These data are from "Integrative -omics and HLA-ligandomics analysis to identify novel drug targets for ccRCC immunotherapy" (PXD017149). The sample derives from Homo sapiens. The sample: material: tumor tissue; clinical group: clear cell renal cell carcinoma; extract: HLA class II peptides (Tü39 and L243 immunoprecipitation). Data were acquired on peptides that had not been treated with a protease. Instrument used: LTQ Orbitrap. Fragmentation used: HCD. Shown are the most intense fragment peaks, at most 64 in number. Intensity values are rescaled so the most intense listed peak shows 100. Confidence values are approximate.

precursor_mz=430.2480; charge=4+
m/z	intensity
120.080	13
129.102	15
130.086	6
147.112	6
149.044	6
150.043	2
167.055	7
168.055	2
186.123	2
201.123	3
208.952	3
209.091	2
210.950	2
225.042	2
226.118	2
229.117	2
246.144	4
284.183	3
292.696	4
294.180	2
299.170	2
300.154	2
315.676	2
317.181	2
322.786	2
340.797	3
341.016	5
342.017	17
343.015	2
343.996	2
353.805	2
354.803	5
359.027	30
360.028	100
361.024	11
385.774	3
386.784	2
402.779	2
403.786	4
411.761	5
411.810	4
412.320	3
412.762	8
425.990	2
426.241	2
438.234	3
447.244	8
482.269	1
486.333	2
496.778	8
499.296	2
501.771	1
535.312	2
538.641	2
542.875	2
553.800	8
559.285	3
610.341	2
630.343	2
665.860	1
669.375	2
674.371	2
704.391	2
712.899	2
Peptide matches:
* NKKQINVARLDGSFK (confidence 99%)
PTMs: none; Molecular formula: C75H128N24O22; Mass error: -0.4 ppm; Bonds covered: 9 of 14; Precursor neutral mass: 1716.963 Da
What each peak is: 120.080 is imm F | 129.102 is y1-H2O | 130.086 is y1-NH3 | 147.112 is y1 | 186.123 is b3++ | 226.118 is b2-NH3 | 294.180 is y2 | 425.990 is precursor-NH3++++ | 426.241 is precursor-NH3++++ M+1 | 438.234 is y4 | 447.244 is y8++ | 482.269 is b4-NH3 | 496.778 is y9++ | 499.296 is b4 | 535.312 is y14+++ | 553.800 is y10++ | 610.341 is y11++ | 665.860 is y12-NH3++ | 674.371 is y12++ | 704.391 is b13-NH3++ | 712.899 is b13++